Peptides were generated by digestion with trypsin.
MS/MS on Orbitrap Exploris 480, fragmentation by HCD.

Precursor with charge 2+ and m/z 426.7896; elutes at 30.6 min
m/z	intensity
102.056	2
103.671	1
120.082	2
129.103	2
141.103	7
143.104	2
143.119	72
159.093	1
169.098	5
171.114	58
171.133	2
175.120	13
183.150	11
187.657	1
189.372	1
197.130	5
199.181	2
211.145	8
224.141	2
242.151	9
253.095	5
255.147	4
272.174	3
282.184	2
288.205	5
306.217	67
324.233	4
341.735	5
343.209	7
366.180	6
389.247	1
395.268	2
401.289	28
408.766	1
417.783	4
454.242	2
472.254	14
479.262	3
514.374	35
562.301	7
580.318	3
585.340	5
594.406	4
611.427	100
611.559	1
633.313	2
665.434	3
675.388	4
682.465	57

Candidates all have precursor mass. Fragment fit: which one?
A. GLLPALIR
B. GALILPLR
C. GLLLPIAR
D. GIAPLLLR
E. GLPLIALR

Choice D (GIAPLLLR). b and y ions that find a matching peak: 6 for A, 5 for B, 4 for C, 10 for D and 5 for E.

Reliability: 99%
Ions assigned: 175.120 -> y1; 288.205 -> y2; 401.289 -> y3; 514.374 -> y4; 611.427 -> y5; 306.217 -> y5++; 682.465 -> y6; 341.735 -> y6++; 171.114 -> b2; 242.151 -> b3; 594.406 -> y5-NH3; 665.434 -> y6-NH3; 224.141 -> b3-H2O; 143.119 -> a2; 417.783 -> precursor-H2O++; 141.103 -> int. AP-CO; 169.098 -> int. AP; 183.150 -> int. PL-CO; 211.145 -> int. PL; 282.184 -> int. IAP; 324.233 -> int. PLL; 395.268 -> int. IAPL